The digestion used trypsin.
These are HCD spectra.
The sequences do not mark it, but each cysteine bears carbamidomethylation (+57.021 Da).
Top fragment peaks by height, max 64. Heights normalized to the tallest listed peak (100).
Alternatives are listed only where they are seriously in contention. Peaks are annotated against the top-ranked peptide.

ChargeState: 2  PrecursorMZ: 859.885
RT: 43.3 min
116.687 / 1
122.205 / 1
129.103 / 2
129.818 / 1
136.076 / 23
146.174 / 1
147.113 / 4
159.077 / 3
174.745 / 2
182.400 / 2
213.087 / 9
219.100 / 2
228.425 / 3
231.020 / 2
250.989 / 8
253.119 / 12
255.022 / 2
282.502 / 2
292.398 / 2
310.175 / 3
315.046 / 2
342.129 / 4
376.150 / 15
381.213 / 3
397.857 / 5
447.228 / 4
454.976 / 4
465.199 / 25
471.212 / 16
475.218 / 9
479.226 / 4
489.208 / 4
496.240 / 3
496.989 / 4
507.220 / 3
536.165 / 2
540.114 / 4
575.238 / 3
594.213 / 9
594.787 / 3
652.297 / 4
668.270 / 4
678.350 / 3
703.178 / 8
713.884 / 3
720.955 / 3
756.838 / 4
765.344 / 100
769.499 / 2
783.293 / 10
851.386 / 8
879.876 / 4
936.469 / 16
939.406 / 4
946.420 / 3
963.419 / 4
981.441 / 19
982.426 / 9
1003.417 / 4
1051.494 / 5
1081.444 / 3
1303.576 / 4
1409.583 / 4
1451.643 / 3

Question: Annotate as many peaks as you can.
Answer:
147.113 → y1 +K
310.175 → y2 +Y
381.213 → y3 +A
496.240 → y4 +D
936.469 → y8
1051.494 → y9 +D
594.787 → y10++ +H
1303.576 → y11 +D
652.297 → y11++
765.344 → y13++ +PE
668.270 → b5
783.293 → b6 +D
1409.583 → b12
129.103 → y1-H2O
756.838 → y13-NH3++
213.087 → int DP
342.129 → int PED
594.213 → int PEDHD
136.076 → imm Y

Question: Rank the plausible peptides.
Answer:
1) (+42.01)-FPEDHDPTIEDAYK, probability 99%

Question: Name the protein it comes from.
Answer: GTP-binding protein Rit1 (RIT1, Q92963), residues 46 to 59.